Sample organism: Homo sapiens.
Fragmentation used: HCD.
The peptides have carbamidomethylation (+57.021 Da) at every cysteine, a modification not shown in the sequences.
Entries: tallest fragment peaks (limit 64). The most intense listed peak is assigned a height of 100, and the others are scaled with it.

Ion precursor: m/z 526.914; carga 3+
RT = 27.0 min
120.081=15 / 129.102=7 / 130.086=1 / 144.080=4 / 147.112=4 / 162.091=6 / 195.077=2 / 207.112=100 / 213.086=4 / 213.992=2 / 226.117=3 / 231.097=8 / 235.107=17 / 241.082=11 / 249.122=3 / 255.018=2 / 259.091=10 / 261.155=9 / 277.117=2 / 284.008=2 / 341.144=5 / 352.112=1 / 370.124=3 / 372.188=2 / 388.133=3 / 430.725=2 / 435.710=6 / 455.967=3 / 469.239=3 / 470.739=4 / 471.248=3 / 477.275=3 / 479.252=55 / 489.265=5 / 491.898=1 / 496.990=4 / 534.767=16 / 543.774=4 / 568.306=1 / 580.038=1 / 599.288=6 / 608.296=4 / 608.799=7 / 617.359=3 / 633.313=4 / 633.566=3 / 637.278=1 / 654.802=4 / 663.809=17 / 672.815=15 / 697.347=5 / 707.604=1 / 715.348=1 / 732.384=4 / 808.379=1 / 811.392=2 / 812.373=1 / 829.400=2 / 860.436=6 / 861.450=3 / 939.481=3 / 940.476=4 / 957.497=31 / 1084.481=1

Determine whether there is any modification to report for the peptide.
No modifications to list.

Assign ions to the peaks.
207.112 = a2, 479.252 = y9(2+), 957.497 = y9, 663.809 = y12-H2O(2+), 235.107 = b2, 534.767 = y10-H2O(2+), 672.815 = y12(2+), 120.081 = F immonium, 241.082 = internal-EE-H2O, 259.091 = internal-EE, 261.155 = y2, 231.097 = internal-EE-CO, 129.102 = y1-H2O, 860.436 = y8, 599.288 = y11-H2O(2+), 341.144 = internal-PGAD, 489.265 = y4, 147.112 = y1, 608.296 = y11(2+), 470.739 = y9-NH3(2+), 940.476 = y9-NH3, 543.774 = y10(2+), 732.384 = y6, 370.124 = internal-EEE-H2O, 617.359 = y5, 226.117 = internal-PGA, 388.133 = internal-EEE, 469.239 = internal-PGADK, 249.122 = internal-FE-CO, 939.481 = y9-H2O, 277.117 = internal-FE, 430.725 = y8(2+), 372.188 = y3-H2O, 130.086 = y1-NH3, 568.306 = internal-PGADKV

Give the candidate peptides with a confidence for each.
SFEEEPGADKVENK (99%)

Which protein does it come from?
Tetratricopeptide repeat protein 1 (TTC1, Q99614), residues 69 to 82.

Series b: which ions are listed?
b2.